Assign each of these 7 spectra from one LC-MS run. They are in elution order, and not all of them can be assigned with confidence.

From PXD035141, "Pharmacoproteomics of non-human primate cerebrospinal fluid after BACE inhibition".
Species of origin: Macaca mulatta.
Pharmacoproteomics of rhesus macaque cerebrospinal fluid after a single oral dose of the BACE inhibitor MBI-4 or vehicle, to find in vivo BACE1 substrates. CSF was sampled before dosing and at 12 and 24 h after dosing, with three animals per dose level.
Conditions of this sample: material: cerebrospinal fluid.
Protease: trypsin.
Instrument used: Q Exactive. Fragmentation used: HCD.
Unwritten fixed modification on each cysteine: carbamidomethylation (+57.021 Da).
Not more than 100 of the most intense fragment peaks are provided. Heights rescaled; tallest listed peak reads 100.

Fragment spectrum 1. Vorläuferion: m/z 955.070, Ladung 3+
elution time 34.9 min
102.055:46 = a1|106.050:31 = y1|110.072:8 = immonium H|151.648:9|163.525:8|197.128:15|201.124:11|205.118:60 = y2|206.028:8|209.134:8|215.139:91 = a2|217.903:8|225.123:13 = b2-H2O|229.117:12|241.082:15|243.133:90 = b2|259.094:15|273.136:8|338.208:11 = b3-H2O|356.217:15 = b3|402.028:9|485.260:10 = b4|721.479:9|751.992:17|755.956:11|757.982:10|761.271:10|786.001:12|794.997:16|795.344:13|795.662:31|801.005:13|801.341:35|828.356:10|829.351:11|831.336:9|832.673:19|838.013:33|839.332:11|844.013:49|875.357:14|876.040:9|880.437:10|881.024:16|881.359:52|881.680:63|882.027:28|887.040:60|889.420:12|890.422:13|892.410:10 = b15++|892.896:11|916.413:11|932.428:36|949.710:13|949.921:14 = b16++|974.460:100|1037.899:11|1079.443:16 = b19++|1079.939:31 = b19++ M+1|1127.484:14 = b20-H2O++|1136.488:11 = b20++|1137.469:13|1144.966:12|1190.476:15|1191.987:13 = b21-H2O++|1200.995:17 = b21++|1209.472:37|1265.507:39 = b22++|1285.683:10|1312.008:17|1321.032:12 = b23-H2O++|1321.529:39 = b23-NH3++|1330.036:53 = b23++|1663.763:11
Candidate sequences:
  ELLETGDNREHSHHQDGSDNEEEVS (90%)
Modifications: none | Elemental formula: C113H171N37O51 | Intensity explained: 39%

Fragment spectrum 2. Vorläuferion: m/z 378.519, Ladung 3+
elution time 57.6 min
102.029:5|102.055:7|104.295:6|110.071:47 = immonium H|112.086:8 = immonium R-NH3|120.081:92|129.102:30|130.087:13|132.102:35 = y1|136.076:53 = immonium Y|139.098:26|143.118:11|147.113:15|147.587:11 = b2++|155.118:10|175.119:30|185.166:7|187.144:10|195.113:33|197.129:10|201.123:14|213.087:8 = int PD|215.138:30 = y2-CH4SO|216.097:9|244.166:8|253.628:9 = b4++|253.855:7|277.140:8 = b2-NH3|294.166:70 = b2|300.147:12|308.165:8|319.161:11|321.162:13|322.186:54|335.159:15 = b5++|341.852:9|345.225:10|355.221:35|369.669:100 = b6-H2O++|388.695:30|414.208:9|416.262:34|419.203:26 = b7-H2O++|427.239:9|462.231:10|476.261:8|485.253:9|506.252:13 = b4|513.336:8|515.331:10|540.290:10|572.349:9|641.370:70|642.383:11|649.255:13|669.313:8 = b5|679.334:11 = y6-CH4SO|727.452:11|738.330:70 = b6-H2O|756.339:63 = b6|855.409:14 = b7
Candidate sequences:
  RHPDYSVM[Oxidation]L (99%)
Modifications: oxidation on M8 | Elemental formula: C49H76N14O15S | Intensity explained: 45%

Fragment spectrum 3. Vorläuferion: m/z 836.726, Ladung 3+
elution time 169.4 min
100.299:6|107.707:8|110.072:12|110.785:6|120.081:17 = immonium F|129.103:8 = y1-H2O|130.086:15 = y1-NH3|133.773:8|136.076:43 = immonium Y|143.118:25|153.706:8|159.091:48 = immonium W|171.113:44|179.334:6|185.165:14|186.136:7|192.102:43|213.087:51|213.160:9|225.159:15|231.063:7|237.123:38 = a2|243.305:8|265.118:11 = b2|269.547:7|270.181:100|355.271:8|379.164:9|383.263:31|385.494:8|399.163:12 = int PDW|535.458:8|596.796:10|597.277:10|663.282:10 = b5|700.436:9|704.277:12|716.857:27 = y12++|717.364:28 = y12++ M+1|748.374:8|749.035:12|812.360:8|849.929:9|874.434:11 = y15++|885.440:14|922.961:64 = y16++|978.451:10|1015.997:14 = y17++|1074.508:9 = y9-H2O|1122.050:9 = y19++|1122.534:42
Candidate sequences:
  YTPDWPSLDSRPLPSWFDEAK with an M+1 precursor (70%)

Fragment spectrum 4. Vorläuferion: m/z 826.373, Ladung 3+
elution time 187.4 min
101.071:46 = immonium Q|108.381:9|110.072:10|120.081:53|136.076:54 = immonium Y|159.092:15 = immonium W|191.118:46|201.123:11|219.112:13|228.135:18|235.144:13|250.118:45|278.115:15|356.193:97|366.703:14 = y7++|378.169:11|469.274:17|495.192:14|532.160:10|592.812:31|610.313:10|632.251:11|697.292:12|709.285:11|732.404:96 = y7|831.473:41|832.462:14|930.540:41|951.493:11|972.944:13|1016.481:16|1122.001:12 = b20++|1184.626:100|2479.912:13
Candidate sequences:
  VAYSNDSANWTEYQDPRTGSSK with an M+1 precursor (55%)

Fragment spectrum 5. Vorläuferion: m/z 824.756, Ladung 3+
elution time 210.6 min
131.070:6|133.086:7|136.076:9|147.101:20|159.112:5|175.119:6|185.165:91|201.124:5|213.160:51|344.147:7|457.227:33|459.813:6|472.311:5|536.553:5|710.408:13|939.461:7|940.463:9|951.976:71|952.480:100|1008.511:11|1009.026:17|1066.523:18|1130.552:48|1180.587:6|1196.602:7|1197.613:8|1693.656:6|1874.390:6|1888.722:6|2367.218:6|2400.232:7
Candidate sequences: no peptide assigned

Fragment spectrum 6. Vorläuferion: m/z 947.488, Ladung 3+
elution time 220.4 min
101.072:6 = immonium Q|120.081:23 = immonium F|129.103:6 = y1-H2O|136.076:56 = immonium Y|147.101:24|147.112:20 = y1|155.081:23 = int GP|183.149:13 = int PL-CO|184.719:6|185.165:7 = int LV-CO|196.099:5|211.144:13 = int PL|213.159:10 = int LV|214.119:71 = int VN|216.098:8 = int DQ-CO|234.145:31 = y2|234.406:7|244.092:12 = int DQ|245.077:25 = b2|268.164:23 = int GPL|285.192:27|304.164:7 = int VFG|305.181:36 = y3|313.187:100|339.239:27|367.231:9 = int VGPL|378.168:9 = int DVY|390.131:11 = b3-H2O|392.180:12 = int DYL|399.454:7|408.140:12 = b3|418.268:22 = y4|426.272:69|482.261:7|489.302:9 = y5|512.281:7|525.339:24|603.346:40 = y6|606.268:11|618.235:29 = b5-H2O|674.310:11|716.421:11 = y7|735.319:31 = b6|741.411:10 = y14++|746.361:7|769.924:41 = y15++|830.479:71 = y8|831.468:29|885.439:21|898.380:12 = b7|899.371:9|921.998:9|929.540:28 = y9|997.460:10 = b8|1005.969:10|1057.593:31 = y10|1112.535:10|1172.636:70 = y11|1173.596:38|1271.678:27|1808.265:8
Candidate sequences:
  EDYLDVYVFGVGPLVDQVNINALASK with an M+2 precursor (99%)
Modifications: none | Elemental formula: C130H200N30O41 | Intensity explained: 63%

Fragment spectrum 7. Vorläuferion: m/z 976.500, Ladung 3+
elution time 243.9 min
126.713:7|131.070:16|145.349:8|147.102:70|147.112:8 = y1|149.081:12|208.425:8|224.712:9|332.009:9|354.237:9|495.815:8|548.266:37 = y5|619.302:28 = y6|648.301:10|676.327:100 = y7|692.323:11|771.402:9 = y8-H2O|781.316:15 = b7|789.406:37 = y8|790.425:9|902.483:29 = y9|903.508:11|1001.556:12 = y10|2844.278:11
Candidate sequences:
  AETNM[Oxidation]AFSPFSIASLLTQVLLGAGENTK with an M+1 precursor (90%)
Modifications: oxidation on M5 | Elemental formula: C129H208N32O43S | Intensity explained: 57%